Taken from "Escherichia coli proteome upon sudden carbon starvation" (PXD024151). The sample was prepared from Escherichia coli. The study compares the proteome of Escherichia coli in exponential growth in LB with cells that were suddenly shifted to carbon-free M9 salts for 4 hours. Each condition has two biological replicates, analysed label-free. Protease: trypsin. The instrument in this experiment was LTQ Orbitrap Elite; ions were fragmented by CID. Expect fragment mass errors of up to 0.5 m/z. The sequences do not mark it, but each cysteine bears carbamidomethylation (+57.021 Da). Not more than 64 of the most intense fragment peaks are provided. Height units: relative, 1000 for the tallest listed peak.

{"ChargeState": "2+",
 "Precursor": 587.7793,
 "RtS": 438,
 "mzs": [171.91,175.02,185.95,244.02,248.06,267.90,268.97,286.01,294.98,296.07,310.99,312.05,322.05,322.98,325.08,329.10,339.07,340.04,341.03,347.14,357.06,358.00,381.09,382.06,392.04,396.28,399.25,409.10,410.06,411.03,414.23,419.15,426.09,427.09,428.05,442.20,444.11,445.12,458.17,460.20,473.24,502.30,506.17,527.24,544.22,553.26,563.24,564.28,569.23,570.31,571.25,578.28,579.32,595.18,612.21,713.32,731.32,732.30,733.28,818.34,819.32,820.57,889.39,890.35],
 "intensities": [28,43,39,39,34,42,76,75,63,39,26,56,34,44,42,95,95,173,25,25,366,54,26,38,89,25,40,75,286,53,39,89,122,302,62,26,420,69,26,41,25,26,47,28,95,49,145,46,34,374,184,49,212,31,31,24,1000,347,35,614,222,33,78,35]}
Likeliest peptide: GNNASPAGSGNTK
Chance of being right: 0.99
Alternatives: none
Chemical formula: C45H75N17O20
Calculated mass: 1173.5374 Da
Matched intensity: 69%
Bonds covered: 7 of 12
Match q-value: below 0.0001
Protein match: Tol-Pal system protein TolA (tolA, P19934)
Taxon: Escherichia coli
Order taken from the database: G1-N3, P6-A7, G10-N11, T12-K13
Peak labels:
m/z 731.32: y8+
m/z 818.34: y9+
m/z 444.11: b5+
m/z 357.06: b4+
m/z 732.30: y8+ isotope
m/z 427.09: b5-NH3+
m/z 410.06: y9++
m/z 819.32: y9+ isotope
m/z 340.04: b4-NH3+
m/z 563.24: y6+
m/z 426.09: b5-H2O+
m/z 329.10: a4+
m/z 339.07: b4-H2O+
m/z 419.15: y4+
m/z 889.39: y10+
m/z 268.97: b3-NH3+
m/z 286.01: b3+
m/z 428.05: b5-NH3+ isotope
m/z 358.00: b4+ isotope
m/z 506.17: y5+
m/z 564.28: y6+ isotope
m/z 890.35: y10+ isotope
m/z 248.06: y2+
m/z 595.18: b7-NH3+
m/z 612.21: b7+
m/z 713.32: y8-H2O+